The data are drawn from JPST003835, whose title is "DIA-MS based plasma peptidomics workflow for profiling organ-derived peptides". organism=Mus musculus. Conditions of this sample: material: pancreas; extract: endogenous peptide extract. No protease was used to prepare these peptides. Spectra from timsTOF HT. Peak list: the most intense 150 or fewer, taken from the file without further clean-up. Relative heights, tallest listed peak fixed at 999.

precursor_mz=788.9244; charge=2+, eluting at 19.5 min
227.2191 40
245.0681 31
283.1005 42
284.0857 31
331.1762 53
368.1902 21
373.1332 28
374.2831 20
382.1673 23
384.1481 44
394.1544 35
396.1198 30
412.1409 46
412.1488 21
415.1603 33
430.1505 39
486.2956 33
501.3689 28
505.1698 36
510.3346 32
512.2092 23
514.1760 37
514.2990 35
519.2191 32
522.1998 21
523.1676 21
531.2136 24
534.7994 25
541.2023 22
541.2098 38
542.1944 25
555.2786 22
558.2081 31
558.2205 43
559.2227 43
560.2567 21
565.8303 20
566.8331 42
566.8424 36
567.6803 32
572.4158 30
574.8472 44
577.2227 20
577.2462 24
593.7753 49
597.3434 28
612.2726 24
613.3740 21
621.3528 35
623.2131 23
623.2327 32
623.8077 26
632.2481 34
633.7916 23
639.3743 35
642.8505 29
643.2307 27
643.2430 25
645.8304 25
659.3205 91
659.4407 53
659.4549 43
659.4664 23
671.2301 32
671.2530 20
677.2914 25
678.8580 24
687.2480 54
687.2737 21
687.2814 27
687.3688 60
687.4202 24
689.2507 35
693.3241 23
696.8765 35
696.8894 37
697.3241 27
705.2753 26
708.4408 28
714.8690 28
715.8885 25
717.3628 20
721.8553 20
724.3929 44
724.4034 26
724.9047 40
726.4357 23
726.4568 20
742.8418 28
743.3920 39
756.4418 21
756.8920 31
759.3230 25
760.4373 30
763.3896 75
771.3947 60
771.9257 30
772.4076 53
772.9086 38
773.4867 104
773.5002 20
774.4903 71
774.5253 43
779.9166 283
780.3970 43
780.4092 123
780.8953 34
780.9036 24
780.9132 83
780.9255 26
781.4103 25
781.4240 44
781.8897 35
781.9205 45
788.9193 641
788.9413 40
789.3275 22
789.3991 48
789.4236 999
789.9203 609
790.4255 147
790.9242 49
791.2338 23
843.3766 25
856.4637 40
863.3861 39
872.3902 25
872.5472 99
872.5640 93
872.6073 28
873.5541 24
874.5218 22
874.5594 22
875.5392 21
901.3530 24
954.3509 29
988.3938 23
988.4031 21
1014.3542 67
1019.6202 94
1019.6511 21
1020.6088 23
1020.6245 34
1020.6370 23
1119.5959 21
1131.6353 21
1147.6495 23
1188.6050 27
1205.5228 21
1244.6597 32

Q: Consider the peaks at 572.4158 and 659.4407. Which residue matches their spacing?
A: The gap amounts to 87.0249; the matching residue is serine (S) at residue mass 87.0320.

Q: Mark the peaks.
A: 501.3689 -> y4 | 572.4158 -> y5 | 659.4407 -> y6 | 773.4867 -> y7 | 872.5640 -> y8 | 1019.6202 -> y9 | 724.4034 -> y13 2+ | 430.1505 -> b4 | 558.2205 -> b5 | 705.2753 -> b6 | 659.3205 -> b12 2+ | 565.8303 -> y10-NH3 2+ | 687.3688 -> y12-NH3 2+ | 715.8885 -> y13-NH3 2+ | 283.1005 -> b3-H2O | 284.0857 -> b3-NH3 | 412.1409 -> b4-H2O | 687.2814 -> b6-H2O | 901.3530 -> b8-NH3 | 988.3938 -> b9-NH3 | 593.7753 -> b11-H2O 2+ | 779.9166 -> parent-H2O 2+ | 780.3970 -> parent-NH3 2+ | 788.9193 -> parent 2+ | 519.2191 -> int. NEQF | 724.9047 -> y13 2+ 13C | 774.4903 -> y7 13C | 780.8953 -> parent-NH3 2+ 13C | 780.9036 -> parent-NH3 2+ 13C | 781.4103 -> parent-NH3 2+ 13C2 | 1020.6245 -> y9 13C

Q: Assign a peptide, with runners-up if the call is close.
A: EGNEQFVNSAKIIK, 99%

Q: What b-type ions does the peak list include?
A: b4, b5, b6 and b12.

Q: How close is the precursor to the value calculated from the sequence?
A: Error +5.4 ppm vs. calculated m/z 788.9201.

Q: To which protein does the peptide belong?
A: Trypsin-4 (Try4, Q9R0T7), residues 82 to 95; it is shared, with other genes numbering 1.

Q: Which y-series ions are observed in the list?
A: y4, y5, y6, y7, y8, y9 and y13.